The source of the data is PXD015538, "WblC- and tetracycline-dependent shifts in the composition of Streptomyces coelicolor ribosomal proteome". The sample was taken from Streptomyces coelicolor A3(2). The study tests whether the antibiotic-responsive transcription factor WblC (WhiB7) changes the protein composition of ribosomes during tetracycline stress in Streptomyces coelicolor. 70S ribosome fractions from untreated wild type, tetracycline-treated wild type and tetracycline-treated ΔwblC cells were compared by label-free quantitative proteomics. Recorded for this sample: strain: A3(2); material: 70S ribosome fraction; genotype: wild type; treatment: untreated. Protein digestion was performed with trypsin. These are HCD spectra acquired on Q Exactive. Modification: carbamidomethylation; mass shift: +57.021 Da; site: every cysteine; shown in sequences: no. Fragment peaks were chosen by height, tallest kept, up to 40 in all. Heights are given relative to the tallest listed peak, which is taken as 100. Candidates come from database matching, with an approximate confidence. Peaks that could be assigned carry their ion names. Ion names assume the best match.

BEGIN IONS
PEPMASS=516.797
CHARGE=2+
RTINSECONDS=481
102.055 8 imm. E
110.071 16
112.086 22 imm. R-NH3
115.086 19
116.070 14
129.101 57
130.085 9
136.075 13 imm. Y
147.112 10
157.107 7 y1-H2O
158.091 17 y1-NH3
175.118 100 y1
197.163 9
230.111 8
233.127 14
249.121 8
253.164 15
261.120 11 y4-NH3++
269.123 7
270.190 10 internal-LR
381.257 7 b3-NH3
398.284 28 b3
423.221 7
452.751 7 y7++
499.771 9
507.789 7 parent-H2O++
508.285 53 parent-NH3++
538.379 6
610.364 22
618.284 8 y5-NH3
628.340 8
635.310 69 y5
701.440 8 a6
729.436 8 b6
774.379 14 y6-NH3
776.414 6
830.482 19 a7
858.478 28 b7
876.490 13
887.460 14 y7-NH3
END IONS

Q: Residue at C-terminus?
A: Arginine, R.

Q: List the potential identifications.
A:
- KLRPYAER (0.99)

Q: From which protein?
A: Large ribosomal subunit protein bL17 (rplQ, O86775), residues 43 to 50.

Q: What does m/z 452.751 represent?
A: m/z 452.751 is identified as y7++, representing the last 7 residues (LRPYAER), charge 2+.

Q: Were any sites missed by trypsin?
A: The sequence shows 1: after K1.